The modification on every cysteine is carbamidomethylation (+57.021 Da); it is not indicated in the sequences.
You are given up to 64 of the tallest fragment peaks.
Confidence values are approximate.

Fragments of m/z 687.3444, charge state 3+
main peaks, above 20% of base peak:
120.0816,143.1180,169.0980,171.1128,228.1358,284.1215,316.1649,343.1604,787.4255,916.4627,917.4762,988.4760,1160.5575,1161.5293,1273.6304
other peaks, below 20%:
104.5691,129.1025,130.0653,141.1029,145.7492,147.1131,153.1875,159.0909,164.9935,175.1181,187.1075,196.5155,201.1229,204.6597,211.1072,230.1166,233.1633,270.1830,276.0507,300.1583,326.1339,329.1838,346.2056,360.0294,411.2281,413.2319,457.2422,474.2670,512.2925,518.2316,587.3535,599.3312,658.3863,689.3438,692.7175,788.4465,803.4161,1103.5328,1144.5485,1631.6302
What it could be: {"AVVSDPAFIGDANGFSVHTR": "high, 99%"}
Molecular formula: C91H138N26O29 | Calculated mass: 2059.0123 Da | Error: -0.5 ppm | Share of listed intensity explained: 42% | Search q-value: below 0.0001 | Protein: Biotin-dependent acyl-coenzyme A carboxylase alpha3 subunit (accA3, P96890) | Organism: Mycobacterium tuberculosis | Stretches of unproven order: A1-V2, S4-F8, D11-A12, G14-F15, H18-T19
Peak identities: a2 at 143.1180, b2 at 171.1128, y11 at 1160.5575, internal PAF at 316.1649, y8 at 917.4762, y12 at 1273.6304, immonium F at 120.0816, b3 at 270.1830, y3 at 413.2319, y1 at 175.1181, y4 at 512.2925, y10 at 1103.5328, y7 at 803.4161, y5 at 599.3312

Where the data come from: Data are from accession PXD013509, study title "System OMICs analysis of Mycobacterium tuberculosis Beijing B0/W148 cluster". Sample from Mycobacterium tuberculosis. The protein sample was treated with trypsin for digestion. Data were collected on Q Exactive.